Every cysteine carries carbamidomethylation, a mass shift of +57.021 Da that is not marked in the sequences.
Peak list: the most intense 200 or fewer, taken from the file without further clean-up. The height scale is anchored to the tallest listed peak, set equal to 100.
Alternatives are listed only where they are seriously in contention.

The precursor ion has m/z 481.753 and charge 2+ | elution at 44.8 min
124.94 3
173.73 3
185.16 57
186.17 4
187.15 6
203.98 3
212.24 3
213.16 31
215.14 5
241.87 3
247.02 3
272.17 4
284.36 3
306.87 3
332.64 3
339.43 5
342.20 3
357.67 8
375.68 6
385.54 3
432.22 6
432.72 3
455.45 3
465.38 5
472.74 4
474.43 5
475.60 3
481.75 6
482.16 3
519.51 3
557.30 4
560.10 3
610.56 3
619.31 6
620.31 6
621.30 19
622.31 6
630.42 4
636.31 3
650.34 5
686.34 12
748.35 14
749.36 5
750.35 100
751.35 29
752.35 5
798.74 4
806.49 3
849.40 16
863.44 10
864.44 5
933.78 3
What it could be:
* VIEAM[Oxidation]K[Succinyl]R, 80%
* anything else, 20%
Precursor neutral mass: 961.491 Da
Fragment assignments: 621.30 = y4+, 750.35 = y5+, 375.68 = y5++, 863.44 = y6+, 432.22 = y6++, 213.16 = b2+, 342.20 = b3+, 557.30 = y4-CH4SO+, 185.16 = a2+, 472.74 = p-H2O++, 481.75 = p++, 186.17 = a2+ M+1, 432.72 = y6++ M+1, 751.35 = y5+ M+1, 752.35 = y5+ M+2, 864.44 = y6+ M+1

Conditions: The sample derives from Saccharomyces cerevisiae. Sample details: material: mitochondria (mitoplasts); genotype: wild type; extract: anti-succinyllysine enrichment. For digestion, trypsin was used. MS instrument: LTQ Orbitrap Elite | fragmentation: HCD.